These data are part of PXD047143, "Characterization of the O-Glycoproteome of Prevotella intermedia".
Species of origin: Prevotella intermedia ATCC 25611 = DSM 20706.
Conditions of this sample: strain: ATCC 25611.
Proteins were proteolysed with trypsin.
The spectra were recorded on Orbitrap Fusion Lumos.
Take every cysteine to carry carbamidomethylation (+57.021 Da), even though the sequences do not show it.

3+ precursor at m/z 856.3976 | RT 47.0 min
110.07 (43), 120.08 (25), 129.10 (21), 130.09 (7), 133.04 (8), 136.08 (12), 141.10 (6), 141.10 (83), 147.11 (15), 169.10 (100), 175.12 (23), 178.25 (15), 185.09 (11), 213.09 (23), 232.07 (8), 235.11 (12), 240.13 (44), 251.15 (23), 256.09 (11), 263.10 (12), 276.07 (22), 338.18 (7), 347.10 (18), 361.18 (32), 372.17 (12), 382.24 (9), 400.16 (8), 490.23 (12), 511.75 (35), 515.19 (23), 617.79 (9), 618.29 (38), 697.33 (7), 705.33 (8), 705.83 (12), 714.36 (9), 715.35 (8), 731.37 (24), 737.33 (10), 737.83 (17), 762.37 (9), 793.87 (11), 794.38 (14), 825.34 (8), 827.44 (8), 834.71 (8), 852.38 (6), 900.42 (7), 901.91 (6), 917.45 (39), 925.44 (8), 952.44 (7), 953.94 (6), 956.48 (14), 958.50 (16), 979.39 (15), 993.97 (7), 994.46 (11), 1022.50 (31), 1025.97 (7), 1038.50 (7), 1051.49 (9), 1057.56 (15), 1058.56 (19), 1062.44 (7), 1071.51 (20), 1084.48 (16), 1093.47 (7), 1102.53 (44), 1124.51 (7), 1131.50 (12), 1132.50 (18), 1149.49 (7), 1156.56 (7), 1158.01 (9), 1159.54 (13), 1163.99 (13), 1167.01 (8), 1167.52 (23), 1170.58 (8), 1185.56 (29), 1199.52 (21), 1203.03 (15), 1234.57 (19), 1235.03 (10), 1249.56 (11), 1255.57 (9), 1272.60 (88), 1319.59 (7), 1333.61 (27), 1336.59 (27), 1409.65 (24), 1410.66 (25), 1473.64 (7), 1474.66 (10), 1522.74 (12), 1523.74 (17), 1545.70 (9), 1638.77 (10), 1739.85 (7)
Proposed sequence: KPGVW(diox)NLEDFDPDPFM(ox)EQLNK [40%]
Interpreted peaks:
120.08 → imm. F
129.10 → y1-H2O+
130.09 → y1-NH3+
147.11 → y1+
382.24 → b4+
511.75 → y8++
617.79 → y10++
697.33 → b6-NH3+
714.36 → b6+
827.44 → b7+
925.44 → y7+
956.48 → b8+
958.50 → y8-CH4SO+
1022.50 → y8+
1071.51 → b9+
1093.47 → y17++
1170.58 → y10-CH4SO+
1234.57 → y10+
1333.61 → b11+
1545.70 → b13+